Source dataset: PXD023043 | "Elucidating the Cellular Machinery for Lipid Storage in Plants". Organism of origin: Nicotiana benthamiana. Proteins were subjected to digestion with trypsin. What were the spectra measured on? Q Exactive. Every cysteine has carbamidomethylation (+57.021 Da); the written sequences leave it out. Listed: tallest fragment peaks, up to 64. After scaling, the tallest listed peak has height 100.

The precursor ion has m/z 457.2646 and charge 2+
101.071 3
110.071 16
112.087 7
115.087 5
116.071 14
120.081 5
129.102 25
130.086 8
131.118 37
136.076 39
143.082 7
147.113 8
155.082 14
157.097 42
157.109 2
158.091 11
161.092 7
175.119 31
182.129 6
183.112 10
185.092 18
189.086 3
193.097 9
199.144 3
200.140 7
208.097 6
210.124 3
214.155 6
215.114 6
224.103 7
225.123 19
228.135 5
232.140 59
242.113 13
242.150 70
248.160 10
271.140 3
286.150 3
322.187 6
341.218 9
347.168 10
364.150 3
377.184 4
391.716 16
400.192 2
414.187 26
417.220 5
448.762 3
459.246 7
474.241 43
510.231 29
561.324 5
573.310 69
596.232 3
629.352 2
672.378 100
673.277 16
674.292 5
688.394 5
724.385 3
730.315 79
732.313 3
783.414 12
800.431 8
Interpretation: IQVVGNAGR [99%]
Modifications: none
Elemental formula: C38H68N14O12
Matched intensity: 54%
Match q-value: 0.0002
Observed mass: 912.515 Da
Ion assignments:
m/z 101.071: imm Q
m/z 112.087: imm R-NH3
m/z 129.102: int VG-CO
m/z 157.097: int VG
m/z 157.109: y1-H2O
m/z 158.091: y1-NH3
m/z 175.119: y1
m/z 199.144: int VV
m/z 200.140: int QV-CO
m/z 214.155: a2
m/z 215.114: y2-NH3
m/z 225.123: b2-NH3
m/z 228.135: int QV
m/z 232.140: y2
m/z 242.150: b2
m/z 271.140: int VGN
m/z 286.150: y3-NH3
m/z 341.218: b3
m/z 400.192: y4-NH3
m/z 417.220: y4
m/z 474.241: y5
m/z 573.310: y6
m/z 672.378: y7
m/z 783.414: y8-NH3
m/z 800.431: y8
Another precursor seems to contribute: SPGYYDGR (2+, m/z 457.70): b2 185.092, b3 242.113, y3 347.168, y4 510.231, y6 730.315